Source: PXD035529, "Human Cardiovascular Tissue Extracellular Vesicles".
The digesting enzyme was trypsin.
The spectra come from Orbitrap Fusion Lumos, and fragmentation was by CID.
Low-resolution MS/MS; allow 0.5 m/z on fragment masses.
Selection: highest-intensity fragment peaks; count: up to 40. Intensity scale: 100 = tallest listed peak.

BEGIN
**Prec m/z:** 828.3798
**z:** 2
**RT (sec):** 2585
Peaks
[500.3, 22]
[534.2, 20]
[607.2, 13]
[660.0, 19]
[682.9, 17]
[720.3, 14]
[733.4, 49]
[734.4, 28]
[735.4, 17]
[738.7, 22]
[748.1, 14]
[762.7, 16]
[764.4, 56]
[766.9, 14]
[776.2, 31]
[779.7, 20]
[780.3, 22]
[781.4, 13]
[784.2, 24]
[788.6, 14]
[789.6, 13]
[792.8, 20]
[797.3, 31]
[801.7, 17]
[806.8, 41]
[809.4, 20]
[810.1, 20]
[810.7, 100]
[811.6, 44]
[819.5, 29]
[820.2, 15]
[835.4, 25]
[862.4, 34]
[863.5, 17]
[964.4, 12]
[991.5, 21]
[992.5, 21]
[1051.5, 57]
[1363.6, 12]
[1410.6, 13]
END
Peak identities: [(733.4, "y7"), (862.4, "y8 +E"), (991.5, "y9 +E"), (1363.6, "y13"), (1410.6, "b13"), (534.2, "b5-H2O"), (776.2, "b7-H2O"), (819.5, "parent-H2O++"), (820.2, "parent-NH3++"), (734.4, "y7 iso1"), (863.5, "y8 iso1")]
Peptide candidates: {"EM(diox)SGDLEEGM(ox)LAVVK": 0.40}
Precursor neutral mass: 1654.745 Da